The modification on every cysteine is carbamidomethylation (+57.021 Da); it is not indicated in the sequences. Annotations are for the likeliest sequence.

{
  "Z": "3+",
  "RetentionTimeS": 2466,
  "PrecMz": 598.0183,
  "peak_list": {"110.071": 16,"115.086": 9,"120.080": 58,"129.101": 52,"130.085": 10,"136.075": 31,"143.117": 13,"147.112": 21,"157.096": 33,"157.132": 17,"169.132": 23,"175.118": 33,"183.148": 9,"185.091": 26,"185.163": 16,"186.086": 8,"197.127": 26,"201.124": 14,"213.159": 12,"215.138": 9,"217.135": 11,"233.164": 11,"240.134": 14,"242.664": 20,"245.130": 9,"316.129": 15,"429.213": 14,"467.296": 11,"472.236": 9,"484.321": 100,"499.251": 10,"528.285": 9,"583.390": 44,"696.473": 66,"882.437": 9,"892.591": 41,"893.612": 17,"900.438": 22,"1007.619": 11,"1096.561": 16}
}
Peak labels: 157.096 is a2, 169.132 is internal PV-CO, 175.118 is y1, 185.091 is b2, 185.163 is internal LV-CO, 197.127 is internal PV, 213.159 is internal LV, 217.135 is internal ML-CO, 242.664 is y4^2, 245.130 is internal ML, 316.129 is b3, 429.213 is b4, 467.296 is y4-NH3, 472.236 is internal VEKD, 484.321 is y4, 499.251 is b9^2, 528.285 is b5, 583.390 is y5, 696.473 is y6, 882.437 is b8-H2O, 892.591 is y8, 900.438 is b8, 1007.619 is y9, 1096.561 is b10
Best match: SPMLVEKDPVIVPVLR (secure, 99%)
Chemical formula: C82H142N20O22S
Calculated monoisotopic mass: 1791.0328 Da
Bonds covered: 11 of 15
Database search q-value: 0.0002

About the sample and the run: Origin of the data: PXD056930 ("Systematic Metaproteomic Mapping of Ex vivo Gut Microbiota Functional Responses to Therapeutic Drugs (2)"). Sample conditions: organism: human gut metagenome; material: feces (ex vivo cultured gut microbiota). Protease: trypsin. Note that the data were acquired on Orbitrap Exploris 480 with HCD fragmentation.